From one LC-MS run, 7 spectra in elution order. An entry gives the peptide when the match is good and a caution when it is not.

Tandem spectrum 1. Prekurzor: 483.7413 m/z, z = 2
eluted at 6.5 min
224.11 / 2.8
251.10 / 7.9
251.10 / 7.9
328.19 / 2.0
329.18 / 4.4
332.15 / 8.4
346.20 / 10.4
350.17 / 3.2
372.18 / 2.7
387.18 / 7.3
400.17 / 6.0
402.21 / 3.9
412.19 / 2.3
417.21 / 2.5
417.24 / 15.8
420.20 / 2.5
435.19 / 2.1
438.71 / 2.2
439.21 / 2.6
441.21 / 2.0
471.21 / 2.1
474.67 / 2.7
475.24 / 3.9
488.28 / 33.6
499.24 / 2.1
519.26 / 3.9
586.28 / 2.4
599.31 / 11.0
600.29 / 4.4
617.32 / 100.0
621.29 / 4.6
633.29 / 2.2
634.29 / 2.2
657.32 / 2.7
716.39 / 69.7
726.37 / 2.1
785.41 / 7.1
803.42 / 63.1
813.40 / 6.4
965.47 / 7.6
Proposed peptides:
#1 YSVENNLK [80%]
Neutral mass: 965.468 Da
Explained peaks: 617.32 is y5 | 716.39 is y6 | 803.42 is y7 | 488.28 is y4 | 599.31 is y5-18 | 332.15 is b3-18 | 251.10 is b2 | 785.41 is y7-18 | 600.29 is y5-17 | 402.21 is y7^2+ | 475.24 is prec-17^2+ | 350.17 is b3 | 471.21 is int. ENNL

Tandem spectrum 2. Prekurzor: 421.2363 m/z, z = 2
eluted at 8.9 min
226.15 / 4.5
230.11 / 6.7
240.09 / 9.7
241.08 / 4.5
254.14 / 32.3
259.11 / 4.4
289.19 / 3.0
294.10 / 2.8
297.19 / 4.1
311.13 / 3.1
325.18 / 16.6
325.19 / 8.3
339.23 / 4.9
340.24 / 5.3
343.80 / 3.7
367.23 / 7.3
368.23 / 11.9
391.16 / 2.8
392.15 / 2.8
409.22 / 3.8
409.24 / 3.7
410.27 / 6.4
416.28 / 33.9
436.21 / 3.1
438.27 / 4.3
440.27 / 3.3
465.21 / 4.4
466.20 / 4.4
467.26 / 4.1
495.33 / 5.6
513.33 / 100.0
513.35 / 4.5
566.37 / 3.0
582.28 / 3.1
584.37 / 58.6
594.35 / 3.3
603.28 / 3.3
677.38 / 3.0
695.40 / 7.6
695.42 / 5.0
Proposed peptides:
#1 EQAPGVLK [75%]
Neutral mass: 840.458 Da
Explained peaks: 513.33 is y5 | 584.37 is y6 | 416.28 is y4 | 325.19 is int. APGV | 695.42 is y7-17 | 465.21 is b5-18 | 466.20 is b5-17 | 582.28 is b6

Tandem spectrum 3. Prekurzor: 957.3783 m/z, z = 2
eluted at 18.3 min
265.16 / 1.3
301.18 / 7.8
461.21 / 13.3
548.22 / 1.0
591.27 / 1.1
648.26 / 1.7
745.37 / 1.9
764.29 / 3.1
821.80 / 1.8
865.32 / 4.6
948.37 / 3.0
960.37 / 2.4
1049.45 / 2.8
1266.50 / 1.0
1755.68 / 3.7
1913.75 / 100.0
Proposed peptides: no peptide assigned
Neutral mass: 1912.742 Da

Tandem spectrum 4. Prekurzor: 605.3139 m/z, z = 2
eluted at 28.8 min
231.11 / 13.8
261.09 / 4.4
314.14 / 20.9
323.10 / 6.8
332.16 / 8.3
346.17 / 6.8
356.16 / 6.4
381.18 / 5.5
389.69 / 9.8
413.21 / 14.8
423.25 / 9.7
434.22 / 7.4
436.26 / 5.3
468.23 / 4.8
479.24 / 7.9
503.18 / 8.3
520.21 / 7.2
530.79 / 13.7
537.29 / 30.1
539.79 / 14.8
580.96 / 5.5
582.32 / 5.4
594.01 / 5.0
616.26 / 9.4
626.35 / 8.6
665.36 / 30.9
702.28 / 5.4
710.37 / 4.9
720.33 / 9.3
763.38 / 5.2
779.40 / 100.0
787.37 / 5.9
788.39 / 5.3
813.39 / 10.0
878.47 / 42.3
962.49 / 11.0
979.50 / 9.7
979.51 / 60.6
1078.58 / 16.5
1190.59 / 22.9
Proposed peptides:
#1 MVTVNQNYLK [99%]
Theoretical neutral mass: 1208.6223 Da; Intensity explained: 60%; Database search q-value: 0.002; Neutral mass: 1208.613 Da
Explained peaks: 779.40 is y6 | 979.51 is y8 | 878.47 is y7 | 665.36 is y5 | 537.29 is y4 | 1078.58 is y9 | 539.79 is y9^2+ | 530.79 is y9-18^2+ | 962.49 is y8-17 | 423.25 is y3 | 332.16 is b3 | 520.21 is int. NQNY | 787.37 is b7

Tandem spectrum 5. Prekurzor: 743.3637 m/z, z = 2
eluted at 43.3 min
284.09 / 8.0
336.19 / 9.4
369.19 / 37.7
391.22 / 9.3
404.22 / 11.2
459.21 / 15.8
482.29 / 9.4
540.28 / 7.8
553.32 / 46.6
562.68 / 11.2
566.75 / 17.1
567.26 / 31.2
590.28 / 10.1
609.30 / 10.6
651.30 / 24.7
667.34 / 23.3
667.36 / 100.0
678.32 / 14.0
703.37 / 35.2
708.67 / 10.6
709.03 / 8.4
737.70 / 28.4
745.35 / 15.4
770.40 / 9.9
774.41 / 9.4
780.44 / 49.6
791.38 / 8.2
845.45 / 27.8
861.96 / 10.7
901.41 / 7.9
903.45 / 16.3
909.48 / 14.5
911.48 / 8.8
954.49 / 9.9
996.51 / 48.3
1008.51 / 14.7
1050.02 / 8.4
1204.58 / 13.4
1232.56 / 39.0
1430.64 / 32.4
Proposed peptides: none found
Neutral mass: 1484.713 Da

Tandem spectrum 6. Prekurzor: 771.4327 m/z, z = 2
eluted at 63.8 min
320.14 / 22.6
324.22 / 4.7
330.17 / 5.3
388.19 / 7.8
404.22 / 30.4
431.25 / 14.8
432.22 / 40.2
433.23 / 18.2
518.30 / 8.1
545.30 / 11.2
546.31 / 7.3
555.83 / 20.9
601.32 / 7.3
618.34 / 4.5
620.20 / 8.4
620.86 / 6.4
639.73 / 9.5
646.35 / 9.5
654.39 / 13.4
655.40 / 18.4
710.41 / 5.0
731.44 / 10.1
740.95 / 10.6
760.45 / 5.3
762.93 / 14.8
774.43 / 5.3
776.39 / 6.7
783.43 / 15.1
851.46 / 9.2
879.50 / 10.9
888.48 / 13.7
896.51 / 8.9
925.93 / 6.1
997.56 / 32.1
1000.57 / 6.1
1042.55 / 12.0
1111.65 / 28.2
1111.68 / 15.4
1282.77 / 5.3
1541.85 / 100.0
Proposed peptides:
#1 GGFGLITIEATVVHK [90%]
Theoretical neutral mass: 1540.8613 Da; Intensity explained: 56%; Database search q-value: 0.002; Neutral mass: 1540.851 Da
Explained peaks: 1541.85 is prec | 432.22 is b5 | 997.56 is y9 | 404.22 is a5 | 555.83 is y10^2+ | 783.43 is y7 | 762.93 is prec-17^2+ | 888.48 is b9 | 654.39 is y6 | 1042.55 is b11-18 | 545.30 is b6 | 879.50 is y8-17 | 646.35 is b7 | 896.51 is y8

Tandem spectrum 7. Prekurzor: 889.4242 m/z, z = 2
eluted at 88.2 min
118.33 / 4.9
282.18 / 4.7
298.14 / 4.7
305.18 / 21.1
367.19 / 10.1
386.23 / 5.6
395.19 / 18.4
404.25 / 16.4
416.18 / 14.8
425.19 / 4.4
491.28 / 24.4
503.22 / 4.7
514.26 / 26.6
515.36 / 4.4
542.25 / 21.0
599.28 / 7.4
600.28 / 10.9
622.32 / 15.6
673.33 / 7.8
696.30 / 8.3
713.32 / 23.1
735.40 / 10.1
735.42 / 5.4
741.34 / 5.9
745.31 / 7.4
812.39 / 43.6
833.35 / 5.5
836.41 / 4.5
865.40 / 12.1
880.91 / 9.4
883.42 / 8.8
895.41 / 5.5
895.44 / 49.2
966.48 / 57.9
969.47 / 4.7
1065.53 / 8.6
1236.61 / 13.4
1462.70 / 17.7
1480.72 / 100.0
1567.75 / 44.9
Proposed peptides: unassigned
Neutral mass: 1776.834 Da

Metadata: Digestion was done with trypsin.